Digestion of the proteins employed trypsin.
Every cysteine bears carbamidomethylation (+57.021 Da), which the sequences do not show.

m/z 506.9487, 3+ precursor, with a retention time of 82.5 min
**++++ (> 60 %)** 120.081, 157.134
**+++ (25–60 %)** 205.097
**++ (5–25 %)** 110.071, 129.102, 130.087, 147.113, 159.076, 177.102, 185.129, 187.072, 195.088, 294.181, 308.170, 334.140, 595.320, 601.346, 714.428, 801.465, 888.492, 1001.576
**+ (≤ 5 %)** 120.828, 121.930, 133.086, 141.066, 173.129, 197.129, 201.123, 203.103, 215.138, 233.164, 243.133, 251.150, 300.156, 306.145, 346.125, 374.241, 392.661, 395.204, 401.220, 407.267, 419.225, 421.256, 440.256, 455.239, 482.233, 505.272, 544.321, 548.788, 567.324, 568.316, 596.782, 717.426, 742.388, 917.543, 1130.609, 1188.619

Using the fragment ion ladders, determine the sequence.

The precursor, m/z 506.9487 with charge state 3+, has neutral mass 1517.824 Da.

y series (read from the C-terminus; start 19.018, water plus a proton):
y1 147.113: +128.095 = K
y2 294.181: +147.068 = F
y3 407.267: +113.086 = L/I
y4 544.321: +137.054 = H
y5 601.346: +57.025 = G
y6 714.428: +113.082 = L/I
y7 801.465: +87.037 = S
y8 888.492: +87.027 = S
y9 1001.576: +113.084 = L/I
y10 1130.609: +129.033 = E
MH+ minus the last y ion: 388.22 = a gap that this step does not resolve

So far the sequence reads <gap 388.22>ELSSLGHLFK, with masses in place of the unread parts. Read L as L or I.

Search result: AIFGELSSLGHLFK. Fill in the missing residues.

- AIFG: calculated 388.211, observed 388.22
Calculated mass 1517.824 Da; observed 1517.824 Da.

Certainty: 99%
Assignments: 110.071 [imm H], 120.081 [imm F], 129.102 [y1-H2O], 130.087 [y1-NH3], 147.113 [y1], 157.134 [a2], 159.076 [int GE-CO], 173.129 [int LS-CO], 177.102 [int FG-CO], 185.129 [b2], 187.072 [int GE], 195.088 [int GH], 201.123 [int LS], 205.097 [int FG], 215.138 [int EL-CO], 243.133 [int EL], 251.150 [int HL], 294.181 [y2], 300.156 [int GEL], 308.170 [int LGH], 334.140 [int FGE], 395.204 [int SLGH], 407.267 [y3], 421.256 [int LGHL], 455.239 [int GHLF], 544.321 [y4], 601.346 [y5], 714.428 [y6], 801.465 [y7], 888.492 [y8], 1001.576 [y9], 1130.609 [y10]